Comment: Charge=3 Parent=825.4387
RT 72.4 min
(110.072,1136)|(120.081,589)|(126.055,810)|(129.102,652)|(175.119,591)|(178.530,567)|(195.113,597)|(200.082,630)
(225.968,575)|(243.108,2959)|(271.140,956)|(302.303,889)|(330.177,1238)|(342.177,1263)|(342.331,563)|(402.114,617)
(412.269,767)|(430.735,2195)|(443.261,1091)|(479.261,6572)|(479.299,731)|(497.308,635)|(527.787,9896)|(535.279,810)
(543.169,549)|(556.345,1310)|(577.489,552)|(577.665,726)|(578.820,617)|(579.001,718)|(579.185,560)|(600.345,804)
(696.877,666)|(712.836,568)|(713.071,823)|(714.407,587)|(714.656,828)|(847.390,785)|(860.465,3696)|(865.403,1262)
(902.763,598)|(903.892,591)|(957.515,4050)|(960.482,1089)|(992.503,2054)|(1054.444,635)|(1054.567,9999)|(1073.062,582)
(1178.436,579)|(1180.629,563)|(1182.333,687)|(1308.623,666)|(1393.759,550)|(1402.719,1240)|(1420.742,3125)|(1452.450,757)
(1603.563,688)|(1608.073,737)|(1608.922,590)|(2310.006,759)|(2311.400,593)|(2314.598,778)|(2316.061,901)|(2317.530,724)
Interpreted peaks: y9 at 1054.567, y9(2+) at 527.787, y8(2+) at 479.261, y8 at 957.515, y7 at 860.465, b12 at 1420.742, y7(2+) at 430.735, b4 at 556.345, b12-18 at 1402.719, b2 at 330.177, imm(H) at 110.072, b3 at 443.261, y5 at 600.345, internal PP at 195.113, y1 at 175.119, y19(2+) at 1073.062
Peptide call: SK[GG]LLPTVHEDSVPPPYSLQPR - probable, 90%
Calculated monoisotopic mass: 2473.2965 Da; Error: -0.9 ppm; Bonds covered: 8 of 20; From protein: Two-component sensor molecule (A0A0F7SLG5); Position in protein: 164-184; Taxon: Phaffia rhodozyma; Residues the ladder does not order: S1-K2, P5-V12, P15-Y16, S17-P20

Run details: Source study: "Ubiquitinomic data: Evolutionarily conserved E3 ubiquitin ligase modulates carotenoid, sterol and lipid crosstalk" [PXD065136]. Sample origin: Phaffia rhodozyma. Proteins were extracted from 12 h cultures in urea buffer, alkylated with iodoacetamide, digested with trypsin and desalted on C18. K-ε-GG peptides were enriched by antibody. Analysis used nanoLC C18 on a Q Exactive HF-X in positive mode, DDA top20 with HCD. Recorded for this sample: strain: CBS 6938; genotype: wild type; material: cells; time: 12 h culture; extract: K-ε-GG ubiquitin remnant peptide enrichment. Digestion of the proteins employed trypsin. Acquisition details: instrument Q Exactive HF-X, fragmentation HCD.